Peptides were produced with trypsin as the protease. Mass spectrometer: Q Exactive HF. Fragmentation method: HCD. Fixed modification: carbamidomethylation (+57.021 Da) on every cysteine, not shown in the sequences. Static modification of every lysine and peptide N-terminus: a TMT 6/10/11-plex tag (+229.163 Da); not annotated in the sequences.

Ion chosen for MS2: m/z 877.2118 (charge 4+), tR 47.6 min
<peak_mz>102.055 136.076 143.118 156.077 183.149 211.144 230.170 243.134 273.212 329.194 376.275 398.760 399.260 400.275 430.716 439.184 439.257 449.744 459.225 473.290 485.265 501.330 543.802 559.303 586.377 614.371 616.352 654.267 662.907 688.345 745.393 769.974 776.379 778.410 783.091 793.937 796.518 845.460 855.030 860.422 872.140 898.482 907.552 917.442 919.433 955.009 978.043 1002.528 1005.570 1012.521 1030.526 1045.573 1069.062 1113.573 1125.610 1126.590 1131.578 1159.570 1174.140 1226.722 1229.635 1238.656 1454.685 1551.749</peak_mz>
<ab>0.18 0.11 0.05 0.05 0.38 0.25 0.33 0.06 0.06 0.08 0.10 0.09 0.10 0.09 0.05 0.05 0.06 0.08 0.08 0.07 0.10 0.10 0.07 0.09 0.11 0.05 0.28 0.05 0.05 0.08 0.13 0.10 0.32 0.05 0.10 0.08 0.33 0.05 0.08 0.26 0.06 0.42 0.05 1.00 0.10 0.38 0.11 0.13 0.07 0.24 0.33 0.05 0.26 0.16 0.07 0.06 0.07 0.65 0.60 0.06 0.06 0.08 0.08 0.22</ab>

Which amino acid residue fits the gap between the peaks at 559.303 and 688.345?
Difference 129.042, in line with glutamate (E) (residue mass 129.043).

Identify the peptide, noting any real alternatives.
GLTDEDGLEPIIDKPPEDSQPLEMVGPR, very high, 99%

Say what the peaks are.
immonium E = 102.055, internal PI-CO = 183.149, internal PI = 211.144, cleaved tag = 230.170, internal LE = 243.134, y3 = 329.194, b2 = 400.275, internal PPED = 439.184, internal PIID = 439.257, y8++ = 449.744, internal DK = 473.290, b3 = 501.330, y5 = 559.303, internal IDK = 586.377, b4 = 616.352, y6 = 688.345, b5 = 745.393, y14++ = 776.379, y19+++ = 783.091, internal PIIDK = 796.518, b6 = 860.422, y8 = 898.482, b7 = 917.442, y15++ = 955.009, b14++ = 978.043, a8 = 1002.528, y16++ = 1012.521, b8 = 1030.526, y17++ = 1069.062, y10 = 1113.573, y18++ = 1125.610, a9 = 1131.578, b9 = 1159.570, y19++ = 1174.140, y20++ = 1238.656, y13 = 1454.685, y14 = 1551.749

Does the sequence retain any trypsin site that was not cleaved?
No missed sites.

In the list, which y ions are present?
y3, y5, y6, y8, y10, y13, y14, y15, y16, y17, y18, y19 and y20.

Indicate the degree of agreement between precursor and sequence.
Theoretical m/z 877.2089; mass error +3.3 ppm.